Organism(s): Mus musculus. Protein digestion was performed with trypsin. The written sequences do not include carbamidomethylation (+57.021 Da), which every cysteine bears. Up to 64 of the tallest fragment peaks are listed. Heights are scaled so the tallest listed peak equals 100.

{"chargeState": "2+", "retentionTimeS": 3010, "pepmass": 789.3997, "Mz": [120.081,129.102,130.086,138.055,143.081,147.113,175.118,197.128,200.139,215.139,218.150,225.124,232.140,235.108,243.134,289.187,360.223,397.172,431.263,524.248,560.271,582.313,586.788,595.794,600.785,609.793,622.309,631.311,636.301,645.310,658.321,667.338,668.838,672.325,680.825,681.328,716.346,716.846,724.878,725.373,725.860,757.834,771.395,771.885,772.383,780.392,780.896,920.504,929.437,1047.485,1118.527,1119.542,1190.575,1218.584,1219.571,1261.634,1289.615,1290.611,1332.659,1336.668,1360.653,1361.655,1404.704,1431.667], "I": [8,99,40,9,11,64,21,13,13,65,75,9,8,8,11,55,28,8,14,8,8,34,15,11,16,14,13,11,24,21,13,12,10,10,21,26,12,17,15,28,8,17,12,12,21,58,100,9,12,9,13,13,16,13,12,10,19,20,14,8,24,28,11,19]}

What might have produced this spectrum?
EIGDKDRDFAAAAAK
How sure: 99%

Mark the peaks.
m/z 147.11: y_1
m/z 218.15: y_2
m/z 289.19: y_3
m/z 360.22: y_4
m/z 431.26: y_5
m/z 920.50: y_9
m/z 582.31: y_11++
m/z 724.88: y_14++
m/z 243.13: b_2
m/z 929.44: b_8
m/z 1218.58: b_11
m/z 609.79: b_11++
m/z 1289.62: b_12
m/z 645.31: b_12++
m/z 1360.65: b_13
m/z 680.83: b_13++
m/z 1431.67: b_14
m/z 716.35: b_14++
m/z 129.10: y_1-H2O
m/z 130.09: y_1-NH3
m/z 200.14: y_2-H2O
m/z 1261.63: y_12-NH3
m/z 631.31: y_12-NH3++
m/z 225.12: b_2-H2O
m/z 397.17: b_4-H2O
m/z 600.79: b_11-H2O++
m/z 636.30: b_12-H2O++
m/z 672.33: b_13-NH3++
m/z 215.14: a_2
m/z 1190.58: a_11
m/z 1332.66: a_13
m/z 780.39: p-H2O++
m/z 780.90: p-NH3++
m/z 143.08: internal AA
m/z 120.08: Imm-F
m/z 681.33: b_13++ isotope
m/z 716.85: b_14++ isotope
m/z 1290.61: b_12 isotope
m/z 1361.66: b_13 isotope